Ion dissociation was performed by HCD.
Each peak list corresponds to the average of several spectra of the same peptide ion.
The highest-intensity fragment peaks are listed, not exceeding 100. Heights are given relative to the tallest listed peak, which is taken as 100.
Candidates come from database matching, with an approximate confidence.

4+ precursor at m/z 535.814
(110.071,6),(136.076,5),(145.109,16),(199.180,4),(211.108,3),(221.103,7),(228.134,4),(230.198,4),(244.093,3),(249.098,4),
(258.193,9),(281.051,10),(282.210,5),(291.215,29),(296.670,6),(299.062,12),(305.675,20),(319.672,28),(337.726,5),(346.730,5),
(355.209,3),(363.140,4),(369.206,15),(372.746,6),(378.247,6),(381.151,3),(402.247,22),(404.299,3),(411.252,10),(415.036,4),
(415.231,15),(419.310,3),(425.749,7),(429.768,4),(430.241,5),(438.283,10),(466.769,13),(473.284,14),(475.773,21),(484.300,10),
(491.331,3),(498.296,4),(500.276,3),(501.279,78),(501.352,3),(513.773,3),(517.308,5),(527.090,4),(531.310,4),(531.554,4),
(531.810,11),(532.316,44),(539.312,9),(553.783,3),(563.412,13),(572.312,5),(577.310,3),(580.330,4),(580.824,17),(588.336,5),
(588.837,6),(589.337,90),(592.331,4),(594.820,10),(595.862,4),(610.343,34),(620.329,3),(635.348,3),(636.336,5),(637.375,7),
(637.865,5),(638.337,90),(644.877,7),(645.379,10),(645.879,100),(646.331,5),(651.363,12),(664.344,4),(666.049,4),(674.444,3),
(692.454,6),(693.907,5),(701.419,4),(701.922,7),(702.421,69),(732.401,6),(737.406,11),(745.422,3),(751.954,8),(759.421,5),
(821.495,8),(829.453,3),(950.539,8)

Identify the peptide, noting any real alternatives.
{"(itraq4)-INEHVLLNLEEEK(itraq4)K(itraq4)": 0.99}

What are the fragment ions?
ion	m/z
Imm-H	110.071
whole tag	145.109
LN internal	228.134
a1	230.198
NE internal	244.093
b1	258.193
y2^2	282.210
y1	291.215
b4^2	319.672
y3-18^2	337.726
y3^2	346.730
y6^3	355.209
NEH-18 internal	363.140
b5^2	369.206
NEH internal	381.151
y4-18^2	402.247
y4^2	411.252
b6^2	425.749
y5-18^2	466.769
a3	473.284
y5^2	475.773
b3	501.279
precursor-18^4	531.310
precursor-17^4	531.554
y6^2	532.316
b8^2	539.312
y2	563.412
y7-18^2	580.330
y7-17^2	580.824
y7^2	589.337
a4	610.343
b4-18	620.329
b4	638.337
y8^2	645.879
y3-18	674.444
y3	692.454
y9-17^2	693.907
y9^2	702.421
b5	737.406
y10^2	751.954
y4	821.495
y5	950.539

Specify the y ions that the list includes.
y1, y2, y3, y4, y5, y6, y7, y8, y9 and y10.

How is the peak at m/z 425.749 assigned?
m/z 425.749 is assigned as b6^2, that is, the first 6 residues (INEHVL), charge 2+.

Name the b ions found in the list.
b1, b3, b4, b5, b6 and b8.